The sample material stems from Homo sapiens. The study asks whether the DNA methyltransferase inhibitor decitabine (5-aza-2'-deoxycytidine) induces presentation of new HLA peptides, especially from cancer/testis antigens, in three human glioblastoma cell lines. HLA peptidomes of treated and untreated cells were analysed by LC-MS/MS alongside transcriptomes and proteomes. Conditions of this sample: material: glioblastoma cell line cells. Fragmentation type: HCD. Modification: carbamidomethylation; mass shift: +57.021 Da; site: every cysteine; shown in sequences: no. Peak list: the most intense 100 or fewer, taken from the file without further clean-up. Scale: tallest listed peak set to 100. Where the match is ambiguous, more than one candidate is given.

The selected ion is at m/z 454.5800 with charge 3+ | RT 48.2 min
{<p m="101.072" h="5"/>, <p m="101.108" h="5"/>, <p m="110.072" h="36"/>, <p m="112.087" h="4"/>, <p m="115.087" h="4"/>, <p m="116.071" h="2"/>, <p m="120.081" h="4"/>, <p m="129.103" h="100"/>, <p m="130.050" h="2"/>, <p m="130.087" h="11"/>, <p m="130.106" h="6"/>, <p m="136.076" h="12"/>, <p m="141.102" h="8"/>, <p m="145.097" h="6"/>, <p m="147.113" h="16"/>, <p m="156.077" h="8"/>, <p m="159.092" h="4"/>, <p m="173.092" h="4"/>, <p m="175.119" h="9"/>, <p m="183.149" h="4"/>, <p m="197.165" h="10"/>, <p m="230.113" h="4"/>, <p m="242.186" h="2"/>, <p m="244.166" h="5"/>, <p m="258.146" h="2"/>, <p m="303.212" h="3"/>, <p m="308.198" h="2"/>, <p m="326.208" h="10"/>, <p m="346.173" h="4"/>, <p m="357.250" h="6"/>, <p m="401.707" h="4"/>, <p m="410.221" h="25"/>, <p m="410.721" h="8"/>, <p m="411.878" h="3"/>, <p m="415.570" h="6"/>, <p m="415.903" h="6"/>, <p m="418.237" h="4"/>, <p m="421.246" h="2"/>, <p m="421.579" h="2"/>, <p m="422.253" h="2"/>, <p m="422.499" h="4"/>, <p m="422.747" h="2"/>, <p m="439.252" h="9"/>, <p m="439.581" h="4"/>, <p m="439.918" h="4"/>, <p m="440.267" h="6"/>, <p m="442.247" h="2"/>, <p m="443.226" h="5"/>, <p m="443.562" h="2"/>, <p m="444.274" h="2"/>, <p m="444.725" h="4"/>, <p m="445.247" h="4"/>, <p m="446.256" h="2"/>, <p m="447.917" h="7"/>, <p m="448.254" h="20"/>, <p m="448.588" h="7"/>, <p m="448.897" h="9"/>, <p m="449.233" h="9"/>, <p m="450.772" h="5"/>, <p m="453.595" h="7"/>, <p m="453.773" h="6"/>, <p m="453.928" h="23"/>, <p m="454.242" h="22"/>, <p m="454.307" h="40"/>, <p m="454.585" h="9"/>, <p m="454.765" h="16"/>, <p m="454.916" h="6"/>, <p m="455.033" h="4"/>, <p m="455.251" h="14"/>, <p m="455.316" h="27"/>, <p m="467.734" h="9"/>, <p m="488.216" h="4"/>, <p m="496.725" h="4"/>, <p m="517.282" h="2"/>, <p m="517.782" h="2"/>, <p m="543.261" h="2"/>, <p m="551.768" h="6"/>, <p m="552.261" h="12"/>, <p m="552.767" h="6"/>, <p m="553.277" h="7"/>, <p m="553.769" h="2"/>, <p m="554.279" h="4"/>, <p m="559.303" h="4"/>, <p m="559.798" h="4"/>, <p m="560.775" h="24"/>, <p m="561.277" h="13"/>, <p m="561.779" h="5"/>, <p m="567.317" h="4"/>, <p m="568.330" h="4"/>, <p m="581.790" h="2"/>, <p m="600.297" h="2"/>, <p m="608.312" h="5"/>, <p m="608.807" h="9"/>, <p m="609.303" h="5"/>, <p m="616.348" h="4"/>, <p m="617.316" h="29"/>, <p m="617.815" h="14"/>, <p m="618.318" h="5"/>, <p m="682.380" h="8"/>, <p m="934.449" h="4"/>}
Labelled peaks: 101.072 = Q immonium, 101.108 = a1+, 110.072 = H immonium, 112.087 = R-NH3 immonium, 129.103 = y1-H2O+, 130.087 = y1-NH3+, 130.106 = y1-H2O+ 13C, 147.113 = y1+, 159.092 = W immonium, 242.186 = b2+, 303.212 = y2+, 401.707 = y6-NH3++, 410.221 = y6++, 410.721 = y6++ 13C, 411.878 = y9+++, 440.267 = y3+, 448.897 = p-NH3+++, 449.233 = p-NH3+++ 13C, 467.734 = y7++, 551.768 = y8-H2O++, 552.261 = y8-NH3++, 552.767 = y8-NH3++ 13C, 560.775 = y8++, 561.277 = y8++ 13C, 561.779 = y8++ 13C2, 568.330 = y4+, 608.312 = b9++, 608.807 = y9-NH3++, 617.316 = y9++, 617.815 = y9++ 13C, 618.318 = y9++ 13C2, 682.380 = y5+, 934.449 = y7+
Proposed sequence: KLWDHNQHRK
Conf.: 99%
Also possible: -
Modified residues: none
Calculated monoisotopic mass: 1360.7113 Da
Error: +5.1 ppm
Cleavages seen: 9 of 9
Observed mass: 1360.718 Da
Order taken from the database: none